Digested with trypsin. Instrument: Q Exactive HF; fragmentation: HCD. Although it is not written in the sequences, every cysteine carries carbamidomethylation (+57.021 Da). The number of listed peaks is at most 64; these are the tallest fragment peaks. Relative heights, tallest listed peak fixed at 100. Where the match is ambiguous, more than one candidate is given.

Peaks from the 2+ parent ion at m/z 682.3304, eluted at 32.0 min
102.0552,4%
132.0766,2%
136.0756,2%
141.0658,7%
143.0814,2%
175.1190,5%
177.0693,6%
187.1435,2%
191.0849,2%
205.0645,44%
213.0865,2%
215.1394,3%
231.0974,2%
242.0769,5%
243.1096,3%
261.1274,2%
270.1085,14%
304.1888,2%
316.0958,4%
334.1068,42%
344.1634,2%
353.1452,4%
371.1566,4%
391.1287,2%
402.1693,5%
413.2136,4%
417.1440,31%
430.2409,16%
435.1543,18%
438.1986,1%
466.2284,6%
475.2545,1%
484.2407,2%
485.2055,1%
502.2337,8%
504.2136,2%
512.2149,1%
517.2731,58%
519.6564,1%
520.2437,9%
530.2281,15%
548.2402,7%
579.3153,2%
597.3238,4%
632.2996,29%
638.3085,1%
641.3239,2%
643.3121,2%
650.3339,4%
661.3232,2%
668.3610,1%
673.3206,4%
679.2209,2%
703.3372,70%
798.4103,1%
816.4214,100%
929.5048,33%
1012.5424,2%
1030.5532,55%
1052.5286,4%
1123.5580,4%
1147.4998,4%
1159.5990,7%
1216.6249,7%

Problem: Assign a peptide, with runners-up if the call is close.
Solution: M[Oxidation]GETILADSPGTR
Match confidence: confident

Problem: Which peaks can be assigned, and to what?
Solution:
102.0552 → imm. E
141.0658 → b2-64
175.1190 → y1
177.0693 → a2
187.1435 → TI-28 internal
205.0645 → b2
213.0865 → ET-18 internal
215.1394 → TI internal
231.0974 → ET internal
270.1085 → b3-64
316.0958 → b3-18
334.1068 → b3
371.1566 → b4-64
413.2136 → y4-17
417.1440 → b4-18
430.2409 → y4
435.1543 → b4
484.2407 → b5-64
517.2731 → y5
520.2437 → a5
530.2281 → b5-18
548.2402 → b5
597.3238 → b6-64
632.2996 → y6
643.3121 → b6-18
650.3339 → precursor-64(2+)
661.3232 → b6
668.3610 → b7-64
673.3206 → precursor-18(2+)
703.3372 → y7
798.4103 → y8-18
816.4214 → y8
929.5048 → y9
1012.5424 → y10-18
1030.5532 → y10
1159.5990 → y11
1216.6249 → y12

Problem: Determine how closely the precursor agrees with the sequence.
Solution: The theoretical m/z is 682.3297, which gives an error of +1.0 ppm.

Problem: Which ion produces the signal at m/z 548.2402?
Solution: The ion observed at m/z 548.2402 is b5. It represents the first 5 residues (MGETI), charge 1+.

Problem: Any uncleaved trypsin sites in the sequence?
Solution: No site was missed.